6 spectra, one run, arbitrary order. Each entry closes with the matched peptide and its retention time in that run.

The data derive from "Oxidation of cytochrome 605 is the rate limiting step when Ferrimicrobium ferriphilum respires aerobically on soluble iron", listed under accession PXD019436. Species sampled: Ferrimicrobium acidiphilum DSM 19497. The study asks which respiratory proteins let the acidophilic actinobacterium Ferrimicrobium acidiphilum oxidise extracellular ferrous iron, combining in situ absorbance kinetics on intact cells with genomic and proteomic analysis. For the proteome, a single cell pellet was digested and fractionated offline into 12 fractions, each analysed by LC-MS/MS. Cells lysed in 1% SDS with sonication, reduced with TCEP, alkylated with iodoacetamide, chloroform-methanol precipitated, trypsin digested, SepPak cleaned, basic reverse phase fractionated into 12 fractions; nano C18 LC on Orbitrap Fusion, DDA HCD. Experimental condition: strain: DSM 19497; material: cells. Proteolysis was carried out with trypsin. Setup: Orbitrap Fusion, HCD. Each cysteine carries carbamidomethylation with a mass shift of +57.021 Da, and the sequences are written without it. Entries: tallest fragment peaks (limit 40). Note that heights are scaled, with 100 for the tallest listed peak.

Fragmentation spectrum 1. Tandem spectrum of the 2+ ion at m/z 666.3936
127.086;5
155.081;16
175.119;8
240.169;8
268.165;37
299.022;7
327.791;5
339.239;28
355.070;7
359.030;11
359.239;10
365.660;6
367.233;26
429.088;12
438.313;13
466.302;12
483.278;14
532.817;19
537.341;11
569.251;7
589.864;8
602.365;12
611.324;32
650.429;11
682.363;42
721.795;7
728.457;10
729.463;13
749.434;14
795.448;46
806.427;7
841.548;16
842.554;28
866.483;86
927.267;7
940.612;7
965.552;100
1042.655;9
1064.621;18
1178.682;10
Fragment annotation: 127.086 is a2; 155.081 is b2; 175.119 is y1; 240.169 is a3; 268.165 is b3; 339.239 is a4; 359.239 is y3; 367.233 is b4; 466.302 is b5; 483.278 is y9^2+; 532.817 is y10^2+; 537.341 is b6; 611.324 is y5; 650.429 is b7; 682.363 is y6; 795.448 is y7; 866.483 is y8; 965.552 is y9; 1064.621 is y10
Proposed peptides:
1) GPLVVALAHDLAR - 0.99
Recorded at 42.4 min

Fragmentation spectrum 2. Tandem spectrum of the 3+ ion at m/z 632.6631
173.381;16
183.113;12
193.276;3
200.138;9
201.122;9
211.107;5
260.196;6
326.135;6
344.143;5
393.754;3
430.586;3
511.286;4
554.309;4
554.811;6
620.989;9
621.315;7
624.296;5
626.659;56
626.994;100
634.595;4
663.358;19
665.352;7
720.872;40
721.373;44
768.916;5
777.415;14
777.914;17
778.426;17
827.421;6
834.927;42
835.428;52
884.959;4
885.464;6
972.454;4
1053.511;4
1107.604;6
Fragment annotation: 200.138 is a2; 211.107 is b2-17; 260.196 is y2; 326.135 is b3-17; 344.143 is int. DLD; 554.309 is y9^2+; 554.811 is y9^2+ isotope; 624.296 is b6-18; 626.659 is p-18^3+; 626.994 is p-17^3+; 663.358 is y11^2+; 665.352 is y5; 720.872 is y12^2+; 721.373 is y12^2+ isotope; 777.415 is y13^2+; 777.914 is y13^2+ isotope; 834.927 is y14^2+; 835.428 is y14^2+ isotope; 1107.604 is y9
Proposed peptides:
1) QVDLDAFSNKIEEFLK - 0.99
Recorded at 48.3 min

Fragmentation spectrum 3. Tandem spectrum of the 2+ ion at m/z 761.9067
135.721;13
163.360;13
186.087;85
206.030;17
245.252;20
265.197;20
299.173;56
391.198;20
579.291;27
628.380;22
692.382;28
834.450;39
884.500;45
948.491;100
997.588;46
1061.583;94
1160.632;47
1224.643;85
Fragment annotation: 186.087 is b2; 299.173 is b3; 391.198 is int. NIY; 579.291 is y5; 628.380 is y6-64; 692.382 is y6; 834.450 is y8; 884.500 is y9-64; 948.491 is y9; 1061.583 is y10; 1224.643 is y11
Proposed peptides:
1) ANIYLNAALM(+15.99)GLSR - 0.99
Recorded at 39.3 min

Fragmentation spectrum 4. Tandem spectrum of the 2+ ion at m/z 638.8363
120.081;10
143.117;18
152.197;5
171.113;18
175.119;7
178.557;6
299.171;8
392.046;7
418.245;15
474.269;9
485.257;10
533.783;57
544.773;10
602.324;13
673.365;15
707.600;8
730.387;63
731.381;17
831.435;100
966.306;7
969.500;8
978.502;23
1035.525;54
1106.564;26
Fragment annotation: 120.081 is imm(F); 143.117 is a2; 171.113 is b2; 175.119 is y1; 299.171 is b4; 474.269 is y4; 602.324 is y5; 673.365 is y6; 730.387 is y7; 831.435 is y8; 978.502 is y9; 1035.525 is y10; 1106.564 is y11
Proposed peptides:
1) GLAGFTGAQVAER - 0.99
Recorded at 28.0 min

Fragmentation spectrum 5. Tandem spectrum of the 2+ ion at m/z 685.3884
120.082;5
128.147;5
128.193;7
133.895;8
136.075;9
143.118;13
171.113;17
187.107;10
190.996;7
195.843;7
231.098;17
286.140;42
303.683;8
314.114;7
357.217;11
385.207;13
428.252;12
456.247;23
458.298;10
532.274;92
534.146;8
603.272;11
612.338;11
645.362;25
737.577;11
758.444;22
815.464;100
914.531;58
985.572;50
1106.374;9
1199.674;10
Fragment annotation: 143.118 is a2; 171.113 is b2; 187.107 is y2-17; 286.140 is b3; 357.217 is a4; 385.207 is b4; 428.252 is a5; 456.247 is b5; 532.274 is y6; 612.338 is b7; 645.362 is y7; 758.444 is y8; 815.464 is y9; 914.531 is y10; 985.572 is y11; 1199.674 is y13
Proposed peptides:
1) GIDVAVGLLPSGSGK - 0.99
Recorded at 49.3 min

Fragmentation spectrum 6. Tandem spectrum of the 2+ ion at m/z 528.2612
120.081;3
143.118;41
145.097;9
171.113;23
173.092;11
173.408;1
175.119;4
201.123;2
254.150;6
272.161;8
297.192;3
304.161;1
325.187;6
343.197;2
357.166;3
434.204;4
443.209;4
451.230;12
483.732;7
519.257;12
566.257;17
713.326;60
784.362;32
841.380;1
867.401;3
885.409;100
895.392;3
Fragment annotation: 120.081 is imm(F); 143.118 is a2; 145.097 is int. TA-28; 171.113 is b2; 173.092 is int. TA; 175.119 is y1; 201.123 is int. VT; 254.150 is b3-18; 272.161 is b3; 304.161 is y2; 325.187 is b4-18; 343.197 is b4; 357.166 is y5^2+; 434.204 is y3-17; 443.209 is y7^2+; 451.230 is y3; 519.257 is p-18^2+; 566.257 is y4; 713.326 is y5; 784.362 is y6; 867.401 is y7-18; 885.409 is y7
Proposed peptides:
1) AVTAFDFER - 0.99
Recorded at 30.8 min